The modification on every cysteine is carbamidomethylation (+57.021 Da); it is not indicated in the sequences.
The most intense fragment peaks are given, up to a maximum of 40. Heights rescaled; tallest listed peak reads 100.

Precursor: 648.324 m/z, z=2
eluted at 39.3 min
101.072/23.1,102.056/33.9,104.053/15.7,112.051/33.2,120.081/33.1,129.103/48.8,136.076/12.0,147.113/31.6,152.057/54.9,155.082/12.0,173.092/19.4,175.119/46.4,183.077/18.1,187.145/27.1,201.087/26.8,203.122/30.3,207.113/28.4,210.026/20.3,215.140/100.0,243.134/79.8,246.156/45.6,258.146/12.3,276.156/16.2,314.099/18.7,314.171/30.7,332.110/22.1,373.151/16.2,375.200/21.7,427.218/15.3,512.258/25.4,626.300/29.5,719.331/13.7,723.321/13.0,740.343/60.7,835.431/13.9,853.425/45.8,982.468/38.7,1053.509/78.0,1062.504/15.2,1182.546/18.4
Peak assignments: 175.119 = y1, 246.156 = y2, 375.200 = y3, 512.258 = y4, 626.300 = y5, 740.343 = y6, 853.425 = y7, 427.218 = y7++, 982.468 = y8, 1053.509 = y9, 1182.546 = y10, 243.134 = b2, 314.171 = b3, 723.321 = y6-NH3, 215.140 = a2, 173.092 = EA-CO internal, 183.077 = EA-H2O internal, 201.087 = EA internal, 102.056 = Imm-E
Top hit: LEAELNNHEAR
Confidence in the match: 0.99
Cleavages seen: 10 of 10 | Order not fixed by the main ion series: none

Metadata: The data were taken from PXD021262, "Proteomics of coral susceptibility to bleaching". Proteolytic enzyme: trypsin. Precursors were fragmented using HCD; instrument: Q Exactive.